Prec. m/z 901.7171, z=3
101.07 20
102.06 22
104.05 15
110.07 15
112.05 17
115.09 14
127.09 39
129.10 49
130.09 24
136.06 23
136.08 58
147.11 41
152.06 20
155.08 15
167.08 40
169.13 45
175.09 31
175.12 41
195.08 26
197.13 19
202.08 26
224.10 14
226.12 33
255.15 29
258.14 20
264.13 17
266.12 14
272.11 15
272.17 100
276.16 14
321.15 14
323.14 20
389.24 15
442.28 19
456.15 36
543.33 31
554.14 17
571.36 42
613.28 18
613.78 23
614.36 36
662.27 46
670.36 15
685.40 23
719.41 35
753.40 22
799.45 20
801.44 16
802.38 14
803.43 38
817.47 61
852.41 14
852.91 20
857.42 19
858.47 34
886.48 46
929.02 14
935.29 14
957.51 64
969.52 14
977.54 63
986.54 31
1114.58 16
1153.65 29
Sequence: AMS[Phospho]DS[Phospho]PGPS[Phospho]PVRQPVASNAATGIPR (confidence 90%)
Modified residues: phosphorylation on S3, phosphorylation on S5 and phosphorylation on S9
Molecular formula: C103H174N33O44P3S
Calculated monoisotopic mass: 2702.1326 Da
Backbone bonds with an ion: 12 of 24
From protein: Bromo domain-containing protein (NCU09482, Q7SC01)
Position in protein: 516-540
Species: Neurospora crassa
Order not fixed by the main ion series: A1-S9, P10-V11, R12-Q13, P14-V15, G22-I23
Fragment assignments: 101.07: imm. Q | 104.05: imm. M | 175.09: a(2) | 175.12: y(1) | 255.15: y(2)-NH3 | 258.14: VAS internal | 272.11: b(3)-H3PO4 | 272.17: y(2) | 442.28: y(4) | 543.33: y(5) | 554.14: b(5)-H3PO4 | 614.36: y(6) | 685.40: y(7) | 719.41: y(14)++ | 799.45: y(8) | 817.47: y(16)++ | 886.48: y(9) | 929.02: y(19)-H3PO4++ | 957.51: y(10) | 977.54: y(20)-H3PO4++ | 1153.65: y(12)

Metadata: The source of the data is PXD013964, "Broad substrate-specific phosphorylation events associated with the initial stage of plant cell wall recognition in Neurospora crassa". Sample origin: Neurospora crassa. Experimental condition: strain: FGSC 2489; genotype: wild type; medium: Vogel's salts, pre-grown on 2% sucrose; treatment: cellobiose; dose: 0.5%; time: 2 minute; extract: IMAC phosphopeptide enrichment. The protease here was trypsin. Spectra were acquired on Q Exactive.